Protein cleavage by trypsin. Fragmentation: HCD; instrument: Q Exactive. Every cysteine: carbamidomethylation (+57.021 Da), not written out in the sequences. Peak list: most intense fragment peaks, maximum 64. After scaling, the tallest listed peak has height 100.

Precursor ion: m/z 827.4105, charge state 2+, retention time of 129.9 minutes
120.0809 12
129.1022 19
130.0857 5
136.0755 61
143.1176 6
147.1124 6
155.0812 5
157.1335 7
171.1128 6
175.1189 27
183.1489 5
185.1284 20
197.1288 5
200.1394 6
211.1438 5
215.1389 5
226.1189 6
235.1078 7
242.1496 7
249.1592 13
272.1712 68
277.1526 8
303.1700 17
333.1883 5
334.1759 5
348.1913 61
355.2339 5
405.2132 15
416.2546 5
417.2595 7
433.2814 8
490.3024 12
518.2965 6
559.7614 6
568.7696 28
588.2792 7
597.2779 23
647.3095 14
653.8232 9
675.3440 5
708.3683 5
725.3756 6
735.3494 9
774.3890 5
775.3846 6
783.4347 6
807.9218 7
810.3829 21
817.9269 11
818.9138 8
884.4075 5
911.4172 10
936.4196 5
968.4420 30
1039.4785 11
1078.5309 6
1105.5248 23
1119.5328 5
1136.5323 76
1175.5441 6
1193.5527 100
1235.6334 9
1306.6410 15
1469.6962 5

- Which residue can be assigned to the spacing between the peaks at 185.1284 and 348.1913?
  With a residue mass of 163.0633, tyrosine (Y) matches the gap of 163.0629.

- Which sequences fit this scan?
  IAYLGPAGTYGEQASR (90%)

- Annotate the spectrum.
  {"imm Y": 136.0755, "internal-LG-CO": 143.1176, "internal-GP": 155.0812, "a2": 157.1335, "internal-LG": 171.1128, "y1": 175.1189, "b2": 185.1284, "internal-GPA": 226.1189, "internal-AY": 235.1078, "internal-YL-CO": 249.1592, "internal-YL": 277.1526, "y3": 333.1883, "internal-YLG": 334.1759, "b3": 348.1913, "internal-AYLG": 405.2132, "a5": 490.3024, "b5": 518.2965, "y11-H2O++": 559.7614, "y11++": 568.7696, "y12-H2O++": 588.2792, "y12++": 597.2779, "y6": 647.3095, "y13++": 653.8232, "y14++": 735.3494, "y8": 911.4172, "y9": 968.4420, "y10": 1039.4785, "y11": 1136.5323, "y12-H2O": 1175.5441, "y12": 1193.5527, "y13": 1306.6410, "y14": 1469.6962}